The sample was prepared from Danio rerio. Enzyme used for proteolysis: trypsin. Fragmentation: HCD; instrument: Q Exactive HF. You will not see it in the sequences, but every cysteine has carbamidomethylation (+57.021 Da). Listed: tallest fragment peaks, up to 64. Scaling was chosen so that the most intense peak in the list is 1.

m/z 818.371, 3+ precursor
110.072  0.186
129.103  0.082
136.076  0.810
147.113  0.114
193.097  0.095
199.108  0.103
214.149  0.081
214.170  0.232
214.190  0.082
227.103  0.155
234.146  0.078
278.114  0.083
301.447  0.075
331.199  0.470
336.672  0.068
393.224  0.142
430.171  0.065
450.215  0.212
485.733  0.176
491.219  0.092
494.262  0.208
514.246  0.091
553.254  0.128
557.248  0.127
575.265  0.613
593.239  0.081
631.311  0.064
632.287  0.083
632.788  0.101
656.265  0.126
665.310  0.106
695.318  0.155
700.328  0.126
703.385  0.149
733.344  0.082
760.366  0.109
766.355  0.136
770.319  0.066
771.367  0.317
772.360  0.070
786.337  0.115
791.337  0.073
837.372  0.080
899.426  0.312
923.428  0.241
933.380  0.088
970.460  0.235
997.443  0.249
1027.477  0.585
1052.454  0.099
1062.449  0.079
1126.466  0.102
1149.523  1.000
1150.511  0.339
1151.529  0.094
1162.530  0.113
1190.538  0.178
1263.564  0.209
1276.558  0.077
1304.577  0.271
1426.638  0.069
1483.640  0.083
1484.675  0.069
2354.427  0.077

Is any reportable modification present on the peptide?
Modifications to report: none.

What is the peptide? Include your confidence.
- IAAHCFAQAGYNPEYEHYPSK (very strong, 99%)

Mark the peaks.
110.072: imm(H)
129.103: y1-H2O
136.076: imm(Y)
147.113: y1
199.108: int PE-CO
227.103: int PE
234.146: y2
278.114: int YN
331.199: y3
393.224: b4
430.171: int YEH
450.215: b8++
485.733: b9++
494.262: y4
514.246: b10++
553.254: b5
575.265: y9++
593.239: int YEHY
631.311: y5
632.287: y10++
632.788: y10++ iso1
656.265: int PEYEH
700.328: b6
760.366: y6
771.367: b7
899.426: b8
923.428: y7
970.460: b9
1027.477: b10
1052.454: y8
1126.466: y19-NH3++
1149.523: y9
1190.538: b11
1263.564: y10
1304.577: b12
1426.638: y11
1483.640: y12

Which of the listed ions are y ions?
y1, y2, y3, y4, y5, y6, y7, y8, y9, y10, y11 and y12.

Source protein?
Phospholipase A2 (pla2g1b, A9C458), residues 128 to 148.

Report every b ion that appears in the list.
b4, b5, b6, b7, b8, b9, b10, b11 and b12.